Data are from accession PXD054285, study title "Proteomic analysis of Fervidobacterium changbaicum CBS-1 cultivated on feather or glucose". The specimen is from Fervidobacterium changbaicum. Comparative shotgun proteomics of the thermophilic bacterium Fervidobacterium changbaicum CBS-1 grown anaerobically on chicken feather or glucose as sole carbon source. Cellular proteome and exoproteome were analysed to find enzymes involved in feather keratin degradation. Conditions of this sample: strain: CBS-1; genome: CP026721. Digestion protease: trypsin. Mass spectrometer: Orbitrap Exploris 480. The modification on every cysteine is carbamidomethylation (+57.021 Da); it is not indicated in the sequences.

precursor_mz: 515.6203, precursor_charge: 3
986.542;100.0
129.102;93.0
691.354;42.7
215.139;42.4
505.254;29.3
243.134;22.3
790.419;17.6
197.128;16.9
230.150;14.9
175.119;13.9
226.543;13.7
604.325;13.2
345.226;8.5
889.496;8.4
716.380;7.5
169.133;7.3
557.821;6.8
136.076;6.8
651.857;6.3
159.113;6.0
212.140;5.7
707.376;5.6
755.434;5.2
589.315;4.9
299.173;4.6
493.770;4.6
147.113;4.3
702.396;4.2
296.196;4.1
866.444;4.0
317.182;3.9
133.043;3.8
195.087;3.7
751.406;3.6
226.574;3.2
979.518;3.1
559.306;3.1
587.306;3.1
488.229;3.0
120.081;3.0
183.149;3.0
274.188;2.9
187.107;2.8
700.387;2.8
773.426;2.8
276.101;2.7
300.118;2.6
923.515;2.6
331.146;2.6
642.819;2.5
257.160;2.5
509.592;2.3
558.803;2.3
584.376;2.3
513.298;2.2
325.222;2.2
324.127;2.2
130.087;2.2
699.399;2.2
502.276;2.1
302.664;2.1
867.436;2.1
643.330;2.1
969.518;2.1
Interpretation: IESTKPVVSVCAVR, 99%
Modified residues: only the fixed ones
Monoisotopic mass: 1543.8392 Da
Precursor mass error: -0.1 ppm
Matched intensity: 69%
Cleavages seen: 12 of 13
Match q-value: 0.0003
From protein: GTPase (CBS1_02390, A0ABX5QQP5)
Protein's organism: Fervidobacterium changbaicum
Measured neutral mass: 1543.839 Da
Order not shown by the fragments: S3-T4
Peak assignments: {"133.043": "imm C(cam)", "159.113": "internal VS-CO", "169.133": "internal PV-CO", "175.119": "y1", "187.107": "internal VS", "197.128": "internal PV", "212.140": "internal TK-H2O", "215.139": "a2", "230.150": "internal TK", "243.134": "b2", "257.160": "y2-NH3", "274.188": "y2", "296.196": "internal PVV", "299.173": "internal STK-H2O", "302.664": "y5++", "317.182": "internal STK", "325.222": "internal KPV", "345.226": "y3", "488.229": "y4-NH3", "493.770": "y9++", "505.254": "y4", "557.821": "y10++", "559.306": "b5", "587.306": "y5-NH3", "604.325": "y5", "651.857": "y12++", "691.354": "y6", "707.376": "y13-H2O++", "716.380": "y13++", "755.434": "b7", "790.419": "y7", "889.496": "y8", "923.515": "b9-H2O", "969.518": "y9-NH3", "986.542": "y9"}